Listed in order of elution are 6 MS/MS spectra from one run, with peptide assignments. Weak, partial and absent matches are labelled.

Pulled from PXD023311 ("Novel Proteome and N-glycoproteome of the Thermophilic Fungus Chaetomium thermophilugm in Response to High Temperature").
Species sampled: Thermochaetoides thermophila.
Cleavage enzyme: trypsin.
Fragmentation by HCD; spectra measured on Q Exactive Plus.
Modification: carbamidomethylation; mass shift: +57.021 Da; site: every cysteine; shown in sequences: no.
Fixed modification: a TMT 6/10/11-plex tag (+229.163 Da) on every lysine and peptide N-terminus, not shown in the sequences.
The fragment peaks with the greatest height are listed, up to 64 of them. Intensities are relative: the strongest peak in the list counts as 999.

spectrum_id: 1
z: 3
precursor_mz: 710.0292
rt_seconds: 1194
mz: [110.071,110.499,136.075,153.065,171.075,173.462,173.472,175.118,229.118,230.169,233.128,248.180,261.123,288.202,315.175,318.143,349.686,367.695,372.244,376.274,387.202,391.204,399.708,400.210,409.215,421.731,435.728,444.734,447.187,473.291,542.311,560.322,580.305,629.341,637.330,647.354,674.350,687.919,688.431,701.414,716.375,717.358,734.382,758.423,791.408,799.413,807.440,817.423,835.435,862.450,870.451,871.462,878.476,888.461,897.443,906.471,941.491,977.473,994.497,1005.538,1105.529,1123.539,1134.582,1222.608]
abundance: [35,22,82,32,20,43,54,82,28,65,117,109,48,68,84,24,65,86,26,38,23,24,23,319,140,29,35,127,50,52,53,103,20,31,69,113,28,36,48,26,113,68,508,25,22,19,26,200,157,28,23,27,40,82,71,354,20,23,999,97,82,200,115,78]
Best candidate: AATSSSTAVEPYPGYELR, confident, 99%
Precursor mass error: -1.4 ppm
Matched intensity: 74%
Protein match: NADH-ubiquinone oxidoreductase-like protein (CTHT_0046020, G0S9I6)
Species: Chaetomium thermophilum
Cleavage: one end was not made by the enzyme
Residues the ladder does not order: A1-A2, Y15-E16
Matched peaks: 175.118 is y1 | 288.202 is y2 | 580.305 is y4 | 637.330 is y5 | 367.695 is y6^2 | 897.443 is y7 | 994.497 is y8 | 1123.539 is y9 | 1222.608 is y10 | 372.244 is b2 | 473.291 is b3 | 560.322 is b4 | 647.354 is b5 | 734.382 is b6 | 835.435 is b7 | 906.471 is b8 | 1005.538 is b9 | 1134.582 is b10 | 717.358 is y6-NH3 | 977.473 is y8-NH3 | 1105.529 is y9-H2O | 542.311 is b4-H2O | 629.341 is b5-H2O | 716.375 is b6-H2O | 817.423 is b7-H2O | 888.461 is b8-H2O | 807.440 is a7 | 878.476 is a8 | 229.118 is int VE | 233.128 is int PY-CO | 261.123 is int PY | 318.143 is int YPG | 447.187 is int PGYE | 136.075 is Imm-Y | 230.169 is intact tag

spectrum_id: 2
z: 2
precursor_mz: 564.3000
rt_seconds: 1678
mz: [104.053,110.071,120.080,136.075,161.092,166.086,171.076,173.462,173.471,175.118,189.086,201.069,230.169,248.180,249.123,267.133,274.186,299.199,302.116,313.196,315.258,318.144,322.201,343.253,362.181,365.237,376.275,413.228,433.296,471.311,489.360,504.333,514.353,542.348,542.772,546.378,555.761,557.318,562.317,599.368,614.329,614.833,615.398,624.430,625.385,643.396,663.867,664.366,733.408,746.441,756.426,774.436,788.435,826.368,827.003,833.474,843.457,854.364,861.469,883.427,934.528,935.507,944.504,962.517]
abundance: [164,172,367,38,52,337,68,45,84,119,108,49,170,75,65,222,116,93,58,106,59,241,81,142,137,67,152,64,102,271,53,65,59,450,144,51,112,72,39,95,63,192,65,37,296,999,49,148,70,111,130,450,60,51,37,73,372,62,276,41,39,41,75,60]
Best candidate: IQATMSTF, confident, 99%
Precursor mass error: -3.6 ppm
Matched intensity: 62%
Protein match: Glucanase (CTHT_0042000, G0SAE6)
Species: Chaetomium thermophilum
Cleavage: one end was not made by the enzyme
Residues the ladder does not order: none
Matched peaks: 166.086 is y1 | 267.133 is y2 | 343.253 is b1 | 471.311 is b2 | 542.348 is b3 | 643.396 is b4 | 774.436 is b5 | 861.469 is b6 | 962.517 is b7 | 249.123 is y2-H2O | 625.385 is b4-H2O | 756.426 is b5-H2O | 843.457 is b6-H2O | 944.504 is b7-H2O | 315.258 is a1 | 514.353 is a3 | 615.398 is a4 | 746.441 is a5 | 833.474 is a6 | 161.092 is int ST-CO | 171.076 is int ST-H2O | 189.086 is int ST | 104.053 is Imm-M | 120.080 is Imm-F | 230.169 is intact tag

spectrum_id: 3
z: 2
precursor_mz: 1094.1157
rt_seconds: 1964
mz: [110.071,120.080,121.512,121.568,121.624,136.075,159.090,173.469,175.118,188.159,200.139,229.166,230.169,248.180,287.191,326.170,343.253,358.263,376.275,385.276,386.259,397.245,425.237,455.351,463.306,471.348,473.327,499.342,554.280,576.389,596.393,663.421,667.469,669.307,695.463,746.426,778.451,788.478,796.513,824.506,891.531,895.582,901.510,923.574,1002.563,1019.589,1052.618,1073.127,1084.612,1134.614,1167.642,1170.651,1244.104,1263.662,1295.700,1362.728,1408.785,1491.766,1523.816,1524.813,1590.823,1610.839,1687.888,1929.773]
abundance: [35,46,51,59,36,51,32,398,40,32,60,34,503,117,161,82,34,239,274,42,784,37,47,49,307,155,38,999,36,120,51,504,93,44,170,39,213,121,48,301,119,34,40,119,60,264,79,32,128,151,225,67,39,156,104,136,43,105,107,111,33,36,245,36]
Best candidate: GVLPVEVEDQIDSLSK isolated at M+1, confident, 99%
Matched intensity: 82%
Protein match: Uncharacterized protein (CTHT_0056830, G0SCD5)
Species: Chaetomium thermophilum
Residues the ladder does not order: none
Matched peaks: 376.275 is y1 | 463.306 is y2 | 576.389 is y3 | 663.421 is y4 | 778.451 is y5 | 891.531 is y6 | 1019.589 is y7 | 1134.614 is y8 | 1263.662 is y9 | 1362.728 is y10 | 1491.766 is y11 | 1590.823 is y12 | 1687.888 is y13 | 287.191 is b1 | 386.259 is b2 | 499.342 is b3 | 596.393 is b4 | 695.463 is b5 | 824.506 is b6 | 923.574 is b7 | 1052.618 is b8 | 1167.642 is b9 | 1295.700 is b10 | 1408.785 is b11 | 1523.816 is b12 | 1610.839 is b13 | 1002.563 is y7-NH3 | 358.263 is a2 | 471.348 is a3 | 667.469 is a5 | 796.513 is a6 | 895.582 is a7 | 1084.612 is p-H2O^2 | 326.170 is int PVE | 425.237 is int PVEV | 554.280 is int PVEVE | 669.307 is int PVEVED | 230.169 is intact tag | 1524.813 is b12 iso1

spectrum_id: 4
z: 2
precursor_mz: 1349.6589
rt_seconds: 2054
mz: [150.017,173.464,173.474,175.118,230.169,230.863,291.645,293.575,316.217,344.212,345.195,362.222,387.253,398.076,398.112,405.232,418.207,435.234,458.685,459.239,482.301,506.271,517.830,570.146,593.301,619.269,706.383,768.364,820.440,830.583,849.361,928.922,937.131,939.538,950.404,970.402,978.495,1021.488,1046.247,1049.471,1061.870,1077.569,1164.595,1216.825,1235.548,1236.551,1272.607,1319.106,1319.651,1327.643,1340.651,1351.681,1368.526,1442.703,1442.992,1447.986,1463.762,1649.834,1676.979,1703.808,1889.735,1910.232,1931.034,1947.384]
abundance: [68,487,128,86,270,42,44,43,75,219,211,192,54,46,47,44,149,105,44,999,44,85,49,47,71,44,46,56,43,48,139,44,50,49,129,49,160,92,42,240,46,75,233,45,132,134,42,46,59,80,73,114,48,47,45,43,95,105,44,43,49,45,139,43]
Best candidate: NN[Deamidated]CTETVWLWSVGTNISAPYR, tentative, 60% / N[Deamidated]NCTETVWLWSVGTNISAPYR, tentative, 40%
Positional isomers that this scan does not fully resolve.
Protein match: Bys1 family protein (CTHT_0027570, G0S763)
Species: Chaetomium thermophilum
Matched peaks (first sequence): 175.118 is y1 | 435.234 is y3 | 506.271 is y4 | 593.301 is y5 | 706.383 is y6 | 978.495 is y9 | 1077.569 is y10 | 1164.595 is y11 | 1463.762 is y13 | 1649.834 is y14 | 344.212 is b1 | 459.239 is b2 | 619.269 is b3 | 849.361 is b5 | 950.404 is b6 | 1049.471 is b7 | 1235.548 is b8 | 418.207 is y3-NH3 | 1703.808 is b12-NH3 | 316.217 is a1 | 1340.651 is p-H2O^2 | 230.169 is intact tag | 1236.551 is b8 iso1

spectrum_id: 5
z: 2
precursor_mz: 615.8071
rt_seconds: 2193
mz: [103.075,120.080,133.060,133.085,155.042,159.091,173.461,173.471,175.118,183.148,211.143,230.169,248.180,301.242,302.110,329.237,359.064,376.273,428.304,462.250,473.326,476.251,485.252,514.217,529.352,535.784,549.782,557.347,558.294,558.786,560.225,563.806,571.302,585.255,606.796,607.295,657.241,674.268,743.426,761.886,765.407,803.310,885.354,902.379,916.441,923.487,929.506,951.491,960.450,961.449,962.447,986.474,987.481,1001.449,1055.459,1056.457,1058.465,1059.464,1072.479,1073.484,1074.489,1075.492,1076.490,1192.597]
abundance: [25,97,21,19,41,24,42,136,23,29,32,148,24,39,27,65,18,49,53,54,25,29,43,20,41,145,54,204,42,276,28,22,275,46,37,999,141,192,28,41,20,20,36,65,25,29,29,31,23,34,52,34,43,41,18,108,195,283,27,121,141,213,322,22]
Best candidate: no reliable match

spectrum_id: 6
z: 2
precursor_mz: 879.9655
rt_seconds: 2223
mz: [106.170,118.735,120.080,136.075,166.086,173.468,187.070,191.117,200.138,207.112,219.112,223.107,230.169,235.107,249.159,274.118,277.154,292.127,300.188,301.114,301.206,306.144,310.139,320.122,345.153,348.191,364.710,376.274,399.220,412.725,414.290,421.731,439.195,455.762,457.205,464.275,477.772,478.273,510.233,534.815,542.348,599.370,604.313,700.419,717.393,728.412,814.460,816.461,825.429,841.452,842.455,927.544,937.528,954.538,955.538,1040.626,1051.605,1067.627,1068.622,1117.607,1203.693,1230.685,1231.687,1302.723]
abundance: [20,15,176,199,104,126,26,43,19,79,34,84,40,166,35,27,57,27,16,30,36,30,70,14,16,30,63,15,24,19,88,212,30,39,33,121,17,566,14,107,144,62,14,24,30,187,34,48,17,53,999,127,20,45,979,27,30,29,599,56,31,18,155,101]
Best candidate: AIQGENIIYAFSGF, confident, 99%
Precursor mass error: -1.5 ppm
Matched intensity: 74%
Protein match: 40S ribosomal protein S21-like protein (CTHT_0074200, G0SI21)
Species: Chaetomium thermophilum
Cleavage: one end was not made by the enzyme
Residues the ladder does not order: none
Matched peaks: 166.086 is y1 | 223.107 is y2 | 310.139 is y3 | 457.205 is y4 | 301.206 is b1 | 414.290 is b2 | 542.348 is b3 | 599.370 is b4 | 728.412 is b5 | 842.455 is b6 | 955.538 is b7 | 1068.622 is b8 | 1231.687 is b9 | 1302.723 is b10 | 292.127 is y3-H2O | 439.195 is y4-H2O | 510.233 is y5-H2O | 825.429 is b6-NH3 | 937.528 is b7-H2O | 1051.605 is b8-NH3 | 700.419 is a5 | 814.460 is a6 | 927.544 is a7 | 1040.626 is a8 | 1203.693 is a9 | 187.070 is int GE | 191.117 is int AF-CO | 207.112 is int YA-CO | 219.112 is int AF | 235.107 is int YA | 249.159 is int IY-CO | 277.154 is int IY | 301.114 is int GEN | 306.144 is int AFS | 348.191 is int IYA | 120.080 is Imm-F | 136.075 is Imm-Y | 230.169 is intact tag